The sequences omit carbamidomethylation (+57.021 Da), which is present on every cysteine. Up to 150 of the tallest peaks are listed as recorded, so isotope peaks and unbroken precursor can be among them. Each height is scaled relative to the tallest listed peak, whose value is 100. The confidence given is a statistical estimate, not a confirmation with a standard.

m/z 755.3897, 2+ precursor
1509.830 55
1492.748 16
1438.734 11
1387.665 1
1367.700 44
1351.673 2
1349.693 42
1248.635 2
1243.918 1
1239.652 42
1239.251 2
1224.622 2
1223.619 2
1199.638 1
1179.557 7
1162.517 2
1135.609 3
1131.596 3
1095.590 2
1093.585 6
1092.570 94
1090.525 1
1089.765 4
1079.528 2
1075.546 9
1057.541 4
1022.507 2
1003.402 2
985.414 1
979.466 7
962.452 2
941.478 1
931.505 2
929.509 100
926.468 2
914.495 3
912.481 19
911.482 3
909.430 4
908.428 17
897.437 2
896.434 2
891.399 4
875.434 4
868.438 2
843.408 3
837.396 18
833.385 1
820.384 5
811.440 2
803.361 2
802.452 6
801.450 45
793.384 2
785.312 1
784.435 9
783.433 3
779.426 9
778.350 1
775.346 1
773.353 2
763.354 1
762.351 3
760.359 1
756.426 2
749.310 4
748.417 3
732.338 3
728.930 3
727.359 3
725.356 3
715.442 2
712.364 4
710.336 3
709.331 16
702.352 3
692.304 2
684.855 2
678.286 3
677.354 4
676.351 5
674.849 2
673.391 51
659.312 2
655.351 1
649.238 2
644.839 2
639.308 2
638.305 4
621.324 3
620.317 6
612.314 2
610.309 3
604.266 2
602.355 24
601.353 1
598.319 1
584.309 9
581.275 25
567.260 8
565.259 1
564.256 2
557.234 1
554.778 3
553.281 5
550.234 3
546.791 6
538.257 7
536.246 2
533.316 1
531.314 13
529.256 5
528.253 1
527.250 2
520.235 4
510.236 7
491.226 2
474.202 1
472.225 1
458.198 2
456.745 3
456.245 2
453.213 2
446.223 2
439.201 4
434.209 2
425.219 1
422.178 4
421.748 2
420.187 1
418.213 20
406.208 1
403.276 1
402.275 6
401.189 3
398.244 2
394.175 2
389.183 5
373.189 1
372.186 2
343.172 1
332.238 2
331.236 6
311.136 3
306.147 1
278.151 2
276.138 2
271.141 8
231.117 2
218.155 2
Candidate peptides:
1. AAQFYQQAAEALAK [99%]
Mods: none; Elemental formula: C68H104N18O21; Theoretical neutral mass: 1508.7623 Da; Intensity explained: 69%; Measured neutral mass: 1508.765 Da; Order not shown by the fragments: A13-K14
Peak identities: 929.509 = y9, 1092.570 = y10, 673.391 = y7, 801.450 = y8, 1367.700 = y12, 1349.693 = y12-18, 1239.652 = y11, 581.275 = b5, 602.355 = y6, 418.213 = b4, 912.481 = y9-17, 837.396 = b7, 908.428 = b8, 709.331 = b6, 531.314 = y5, 1438.734 = y13, 1075.546 = y10-17, 784.435 = y8-17, 271.141 = b3, 567.260 = int. QFYQ, 979.466 = b9, 510.236 = int. AQFY, 1179.557 = b11, 802.452 = y8+i, 546.791 = y10^2, 620.317 = y11^2, 402.275 = y4, 331.236 = y3, 553.281 = a5, 891.399 = b8-17, 909.430 = b8+i, 439.201 = int. QFY, 783.433 = y8-18, 456.745 = y9-17^2, 401.189 = b4-17, 710.336 = b6+i, 962.452 = b9-17, 692.304 = b6-17, 276.138 = int. QF, 491.226 = int. YQQA, 456.245 = y9-18^2, 564.256 = b5-17, 1162.517 = b11-17, 218.155 = y2, 332.238 = y3+i, 420.187 = int. YQQ, 403.276 = y4+i, 565.259 = b5-17+i

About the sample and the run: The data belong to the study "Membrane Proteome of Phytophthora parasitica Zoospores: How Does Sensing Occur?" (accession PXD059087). The sample was sourced from Phytophthora nicotianae. Recorded for this sample: material: zoospore flagella membrane fraction; time: zoospore stage; medium: V8 liquid medium, then 2% water agar for 7 days, zoospores released in water; extract: membrane-enriched (Mem-PER), SDS-PAGE gel band in-gel tryptic digest. Proteins were digested with trypsin. Spectrometer: timsTOF Pro.